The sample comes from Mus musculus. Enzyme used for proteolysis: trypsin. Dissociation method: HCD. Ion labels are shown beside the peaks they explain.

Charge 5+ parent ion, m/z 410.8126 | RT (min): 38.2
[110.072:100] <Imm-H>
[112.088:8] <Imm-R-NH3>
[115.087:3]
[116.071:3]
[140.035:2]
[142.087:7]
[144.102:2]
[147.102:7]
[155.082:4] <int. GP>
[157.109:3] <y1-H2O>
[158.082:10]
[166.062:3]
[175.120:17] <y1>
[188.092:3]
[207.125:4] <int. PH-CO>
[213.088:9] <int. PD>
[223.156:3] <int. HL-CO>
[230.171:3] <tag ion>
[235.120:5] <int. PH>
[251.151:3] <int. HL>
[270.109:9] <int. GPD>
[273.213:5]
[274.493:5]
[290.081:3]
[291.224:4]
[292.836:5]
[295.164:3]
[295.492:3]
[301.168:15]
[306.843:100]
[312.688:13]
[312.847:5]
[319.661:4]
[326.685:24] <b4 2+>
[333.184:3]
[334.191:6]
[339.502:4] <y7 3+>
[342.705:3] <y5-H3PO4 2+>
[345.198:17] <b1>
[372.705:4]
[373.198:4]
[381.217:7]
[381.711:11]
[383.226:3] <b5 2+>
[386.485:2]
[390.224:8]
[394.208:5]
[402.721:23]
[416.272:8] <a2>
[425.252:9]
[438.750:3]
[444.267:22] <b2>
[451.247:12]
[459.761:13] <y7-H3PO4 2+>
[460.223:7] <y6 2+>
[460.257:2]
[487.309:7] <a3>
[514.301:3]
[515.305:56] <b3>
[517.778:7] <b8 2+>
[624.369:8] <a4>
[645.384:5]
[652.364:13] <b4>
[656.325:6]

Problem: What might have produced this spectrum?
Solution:
1. (tmt)-DVAHLGPDPHRQS(ph)RR (very high)

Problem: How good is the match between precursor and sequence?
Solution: Calculated m/z: 410.8117; error: +2.2 ppm.

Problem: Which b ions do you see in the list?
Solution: b1, b2, b3, b4, b5 and b8.

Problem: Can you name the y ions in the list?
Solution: y1, y6 and y7.